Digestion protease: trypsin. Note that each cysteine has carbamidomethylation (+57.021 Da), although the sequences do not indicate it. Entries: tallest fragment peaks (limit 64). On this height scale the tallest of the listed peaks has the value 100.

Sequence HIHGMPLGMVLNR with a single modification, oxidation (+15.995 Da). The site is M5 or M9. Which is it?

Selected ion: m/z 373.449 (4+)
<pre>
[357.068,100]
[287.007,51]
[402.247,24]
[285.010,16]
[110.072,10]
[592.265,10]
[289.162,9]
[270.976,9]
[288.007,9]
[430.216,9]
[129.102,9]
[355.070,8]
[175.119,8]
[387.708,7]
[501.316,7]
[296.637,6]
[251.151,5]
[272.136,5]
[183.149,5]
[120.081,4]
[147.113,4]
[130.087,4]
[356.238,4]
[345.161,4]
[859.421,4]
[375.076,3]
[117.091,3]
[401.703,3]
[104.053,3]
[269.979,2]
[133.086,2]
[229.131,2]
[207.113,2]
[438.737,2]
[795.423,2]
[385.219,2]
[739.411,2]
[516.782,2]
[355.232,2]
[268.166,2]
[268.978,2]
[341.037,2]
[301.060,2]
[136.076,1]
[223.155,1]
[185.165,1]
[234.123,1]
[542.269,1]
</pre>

With the modification at M5, the peptide reads HIHGM(+15.99)PLGMVLNR. On the basis of b5++ at 296.637, b8++ at 430.216 and b5 at 592.265, the site that fits is M5, not M9.

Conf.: 0.99
Annotated peaks: 104.053 [immonium M]; 110.072 [immonium H]; 175.119 [y1]; 223.155 [a2]; 251.151 [b2]; 268.166 [internal PLG]; 272.136 [y2-NH3]; 289.162 [y2]; 296.637 [b5++]; 345.161 [b6++]; 385.219 [y3-NH3]; 401.703 [b7++]; 402.247 [y3]; 430.216 [b8++]; 501.316 [y4]; 592.265 [b5]; 795.423 [b8-CH4SO]; 859.421 [b8]